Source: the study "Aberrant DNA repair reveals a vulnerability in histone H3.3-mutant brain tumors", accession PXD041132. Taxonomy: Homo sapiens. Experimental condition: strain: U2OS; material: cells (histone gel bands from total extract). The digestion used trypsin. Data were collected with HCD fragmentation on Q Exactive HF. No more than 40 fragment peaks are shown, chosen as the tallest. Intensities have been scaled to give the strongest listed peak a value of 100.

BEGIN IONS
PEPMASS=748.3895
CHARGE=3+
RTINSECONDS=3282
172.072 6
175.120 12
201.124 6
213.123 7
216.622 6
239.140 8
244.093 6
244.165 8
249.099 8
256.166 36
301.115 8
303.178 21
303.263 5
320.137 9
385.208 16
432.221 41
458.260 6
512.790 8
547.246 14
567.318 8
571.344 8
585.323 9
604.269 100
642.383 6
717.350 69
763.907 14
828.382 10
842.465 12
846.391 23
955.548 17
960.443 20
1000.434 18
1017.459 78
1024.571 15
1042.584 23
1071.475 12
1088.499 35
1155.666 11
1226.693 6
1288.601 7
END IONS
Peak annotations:
int(GN) 172.072
y1 175.120
int(SL) 201.124
b2-NH3 239.140
int(NE) 244.093
b2 256.166
int(GNE) 301.115
y3 303.178
b3 385.208
y4 432.221
int(ESLK) 458.260
b9-H2O 2+ 512.790
y5 547.246
b5-H2O 567.318
b5 585.323
y6 604.269
y7 717.350
b14 2+ 763.907
y8-H2O 828.382
b7 842.465
y8 846.391
b8 955.548
y9 960.443
y10-NH3 1000.434
y10 1017.459
b9-H2O 1024.571
b9 1042.584
y11-NH3 1071.475
y11 1088.499
b10 1155.666
b11 1226.693
y13 1288.601
Ranking: {"AK[+56.0262]ESLKELSLAGNELGDEGAR": "90%"}
Calculated mass: 2242.1441 Da | Precursor error: +1.1 ppm | Intensity explained: 92% | Bonds covered: 16 of 20 | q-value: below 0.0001 | Protein: Ribonuclease inhibitor (RNH1, P13489) | Position in protein: 282-302 | Observed mass: 2242.147 Da